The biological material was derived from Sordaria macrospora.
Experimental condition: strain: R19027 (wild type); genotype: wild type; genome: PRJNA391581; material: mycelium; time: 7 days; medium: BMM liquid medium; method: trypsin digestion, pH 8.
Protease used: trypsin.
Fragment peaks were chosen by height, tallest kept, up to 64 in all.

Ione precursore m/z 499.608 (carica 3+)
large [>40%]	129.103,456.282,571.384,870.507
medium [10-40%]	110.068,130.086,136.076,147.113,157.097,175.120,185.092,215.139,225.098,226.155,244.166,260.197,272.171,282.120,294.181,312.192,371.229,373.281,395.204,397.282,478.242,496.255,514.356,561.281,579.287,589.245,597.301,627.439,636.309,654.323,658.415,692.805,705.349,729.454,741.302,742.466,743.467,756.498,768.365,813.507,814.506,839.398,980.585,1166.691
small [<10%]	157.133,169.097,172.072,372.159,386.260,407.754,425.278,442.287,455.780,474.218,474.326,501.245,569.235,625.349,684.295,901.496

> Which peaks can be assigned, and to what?
147.113 y1, 260.197 y2, 373.281 y3, 474.326 y4, 571.384 y5, 658.415 y6, 729.454 y7, 225.098 b2, 282.120 b3, 395.204 b4, 496.255 b5, 597.301 b6, 654.323 b7, 768.365 b8, 839.398 b9, 129.103 y1-H2O, 130.086 y1-NH3, 478.242 b5-H2O, 579.287 b6-H2O, 636.309 b7-H2O, 294.181 int. PTL-H2O, 312.192 int. PTL, 425.278 int. PTLI

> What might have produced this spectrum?
#1 SHGITTGNASPTLIK: near certain
Probably co-isolated: DTKEDIKAPKPASNLQIK, charge 4, m/z 499.78; its peaks: 474.218 b4, 589.245 b5, 870.507 y8, 1166.691 y11